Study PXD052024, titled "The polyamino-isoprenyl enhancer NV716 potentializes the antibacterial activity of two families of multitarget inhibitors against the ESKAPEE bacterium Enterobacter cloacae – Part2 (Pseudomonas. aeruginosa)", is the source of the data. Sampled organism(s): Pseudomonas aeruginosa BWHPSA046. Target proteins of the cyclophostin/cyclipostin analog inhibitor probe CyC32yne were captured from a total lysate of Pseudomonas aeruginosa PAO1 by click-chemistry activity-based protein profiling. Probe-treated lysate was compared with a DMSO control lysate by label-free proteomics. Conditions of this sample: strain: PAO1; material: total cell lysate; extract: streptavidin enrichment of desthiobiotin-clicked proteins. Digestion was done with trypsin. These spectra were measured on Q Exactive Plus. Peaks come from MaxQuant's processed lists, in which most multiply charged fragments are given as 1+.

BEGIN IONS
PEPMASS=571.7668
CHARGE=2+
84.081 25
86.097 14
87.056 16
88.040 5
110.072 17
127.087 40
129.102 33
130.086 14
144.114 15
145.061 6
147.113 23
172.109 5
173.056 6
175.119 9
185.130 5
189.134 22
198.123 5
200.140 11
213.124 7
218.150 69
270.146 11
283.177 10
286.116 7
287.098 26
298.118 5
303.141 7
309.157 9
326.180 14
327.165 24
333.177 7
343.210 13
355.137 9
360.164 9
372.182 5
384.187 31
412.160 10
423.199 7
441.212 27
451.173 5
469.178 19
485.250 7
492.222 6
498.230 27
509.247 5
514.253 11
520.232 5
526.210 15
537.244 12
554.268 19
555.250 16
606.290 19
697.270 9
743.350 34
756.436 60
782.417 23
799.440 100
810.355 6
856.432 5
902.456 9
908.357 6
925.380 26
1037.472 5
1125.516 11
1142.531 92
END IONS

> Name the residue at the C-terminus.
K = lysine.

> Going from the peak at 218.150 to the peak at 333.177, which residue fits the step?
A difference of 115.027 is observed; it matches aspartate (D), residue mass 115.027.

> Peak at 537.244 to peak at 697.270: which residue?
The separation is 160.026, consistent with cysteine (C) with carbamidomethylation at residue mass 160.031.

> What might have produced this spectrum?
DGNLHC(+57.02)LDAK - 99%

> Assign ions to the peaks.
84.081 (imm K-NH3); 86.097 (imm L/I); 87.056 (imm N); 88.040 (a1+); 110.072 (imm H); 129.102 (y1-H2O+); 130.086 (y1-NH3+); 145.061 (a2+); 147.113 (y1+); 173.056 (b2+); 200.140 (y2-H2O+); 218.150 (y2+); 287.098 (b3+); 333.177 (y3+); 372.182 (y6++); 509.247 (a5+); 514.253 (y9++); 526.210 (internal HC(+57.02)LD); 537.244 (b5+); 606.290 (y5+); 697.270 (b6+); 743.350 (y6+); 810.355 (b7+); 856.432 (y7+); 908.357 (b8-NH3+); 925.380 (b8+); 1142.531 (precursor+)

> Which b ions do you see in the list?
b2, b3, b5, b6, b7 and b8.